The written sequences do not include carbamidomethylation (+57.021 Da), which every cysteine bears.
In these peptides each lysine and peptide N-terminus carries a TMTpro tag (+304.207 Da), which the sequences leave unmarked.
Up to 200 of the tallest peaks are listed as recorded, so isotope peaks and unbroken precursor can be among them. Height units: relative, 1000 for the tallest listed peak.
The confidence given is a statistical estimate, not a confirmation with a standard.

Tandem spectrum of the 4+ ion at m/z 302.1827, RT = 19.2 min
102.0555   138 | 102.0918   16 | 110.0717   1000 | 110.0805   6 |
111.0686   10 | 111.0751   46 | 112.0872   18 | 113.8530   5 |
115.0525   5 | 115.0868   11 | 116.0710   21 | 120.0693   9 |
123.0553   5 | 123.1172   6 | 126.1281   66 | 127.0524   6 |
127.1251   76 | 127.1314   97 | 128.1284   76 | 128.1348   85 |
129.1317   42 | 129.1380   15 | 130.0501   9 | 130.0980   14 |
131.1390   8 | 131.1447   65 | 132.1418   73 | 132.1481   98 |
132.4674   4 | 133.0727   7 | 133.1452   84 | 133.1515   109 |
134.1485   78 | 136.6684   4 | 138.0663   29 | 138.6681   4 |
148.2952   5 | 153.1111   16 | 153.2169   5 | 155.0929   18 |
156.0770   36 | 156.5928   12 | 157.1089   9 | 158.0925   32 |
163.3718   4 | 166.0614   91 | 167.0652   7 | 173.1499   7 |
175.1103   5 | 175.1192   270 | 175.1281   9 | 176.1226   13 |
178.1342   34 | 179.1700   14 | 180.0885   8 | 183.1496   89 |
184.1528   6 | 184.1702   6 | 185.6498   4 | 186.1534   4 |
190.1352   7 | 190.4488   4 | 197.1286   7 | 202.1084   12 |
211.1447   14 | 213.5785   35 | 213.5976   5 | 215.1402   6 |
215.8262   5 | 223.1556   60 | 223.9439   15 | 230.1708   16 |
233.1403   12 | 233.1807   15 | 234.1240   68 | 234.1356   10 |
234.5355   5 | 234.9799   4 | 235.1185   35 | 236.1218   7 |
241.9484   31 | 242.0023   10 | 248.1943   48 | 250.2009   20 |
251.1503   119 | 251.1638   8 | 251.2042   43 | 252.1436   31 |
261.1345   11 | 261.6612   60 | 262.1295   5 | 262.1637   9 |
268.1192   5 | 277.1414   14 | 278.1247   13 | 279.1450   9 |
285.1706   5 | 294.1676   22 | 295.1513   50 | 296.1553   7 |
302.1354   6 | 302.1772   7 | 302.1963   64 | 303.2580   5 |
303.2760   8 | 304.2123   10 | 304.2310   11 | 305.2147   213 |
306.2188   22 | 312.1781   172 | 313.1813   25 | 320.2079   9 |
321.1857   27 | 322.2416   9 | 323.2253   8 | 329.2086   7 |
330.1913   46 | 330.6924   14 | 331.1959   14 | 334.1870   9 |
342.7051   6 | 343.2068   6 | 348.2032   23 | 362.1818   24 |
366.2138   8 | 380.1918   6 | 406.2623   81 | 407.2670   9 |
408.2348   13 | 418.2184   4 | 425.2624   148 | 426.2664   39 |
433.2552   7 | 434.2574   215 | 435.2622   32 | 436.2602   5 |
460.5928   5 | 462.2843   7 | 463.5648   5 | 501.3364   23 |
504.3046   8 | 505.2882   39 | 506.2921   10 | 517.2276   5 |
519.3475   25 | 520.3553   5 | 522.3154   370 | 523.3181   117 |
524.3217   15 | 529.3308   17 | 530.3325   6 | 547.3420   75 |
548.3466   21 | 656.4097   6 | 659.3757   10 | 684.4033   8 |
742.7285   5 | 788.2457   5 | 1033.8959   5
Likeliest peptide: ELHPLHR (secure, 99%)
Molecular formula: C48[13C]7H89N15[15N]2O13
Monoisotopic mass: 1204.7001 Da
Precursor mass error: +1.3 ppm
Share of listed intensity explained: 79%
Cleavages seen: 6 of 6
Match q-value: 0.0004
Protein: Pseudouridylate synthase RPUSD2 (RPUSD2, Q8IZ73)
Protein positions: 266-272
Order taken from the database: none
Fragment ions:
| m/z | ion |
|---|---|
| 110.07 | imm H |
| 522.32 | y4 |
| 175.12 | y1 |
| 434.26 | b1 |
| 305.21 | intact tag |
| 312.18 | y2 |
| 425.26 | y3 |
| 102.06 | imm E |
| 251.15 | int LH |
| 523.32 | y4 iso1 |
| 133.15 | reporter ion |
| 132.15 | reporter ion |
| 127.13 | reporter ion |
| 183.15 | int PL-CO |
| 128.13 | reporter ion |
| 133.15 | reporter ion |
| 406.26 | a1 |
| 134.15 | reporter ion |
| 127.13 | reporter ion |
| 128.13 | reporter ion |
| 547.34 | b2 |
| 132.14 | reporter ion |
| 126.13 | reporter ion |
| 131.14 | reporter ion |
| 261.66 | y4++ |
| 223.16 | int LH-CO |
| 295.15 | y2-NH3 |
| 111.08 | imm H iso1 |
| 330.19 | y5++ |
| 129.13 | reporter ion |
| 426.27 | y3 iso1 |
| 505.29 | y4-NH3 |
| 235.12 | int HP |
| 158.09 | y1-NH3 |
| 435.26 | b1 iso1 |
| 313.18 | y2 iso1 |
| 519.35 | a2 |
| 348.20 | int LHP |
| 294.17 | y2-H2O |
| 306.22 | intact tag iso1 |
| 548.35 | b2 iso1 |
| 112.09 | imm R-NH3 |
| 529.33 | b2-H2O |
| 129.14 | reporter ion |
| 524.32 | y4 iso2 |
| 330.69 | y5++ iso1 |
| 211.14 | int PL |
| 176.12 | y1 iso1 |
| 408.23 | y3-NH3 |
| 156.59 | y2++ |
| 506.29 | y4-NH3 iso1 |
| 659.38 | y5 |
| 262.16 | y4++ iso1 |
| 157.11 | y1-H2O |
| 407.27 | a1 iso1 |
| 684.40 | b3 |
| 131.14 | reporter ion |
| 504.30 | y4-H2O |
| 296.16 | y2-NH3 iso1 |
| 236.12 | int HP iso1 |
| 656.41 | a3 |
| 184.15 | int PL-CO iso1 |
| 342.71 | b3++ |
| 530.33 | b2-H2O iso1 |
| 520.36 | a2 iso1 |

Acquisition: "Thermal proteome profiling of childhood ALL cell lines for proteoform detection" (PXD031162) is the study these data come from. Species of origin: Homo sapiens. Recorded for this sample: material: cells; health: childhood B cell precursor acute lymphoblastic leukemia; extract: soluble protein after heat treatment; fraction: 55. Protein cleavage by trypsin. Tandem mass spectra were obtained on Q Exactive HF by means of HCD fragmentation.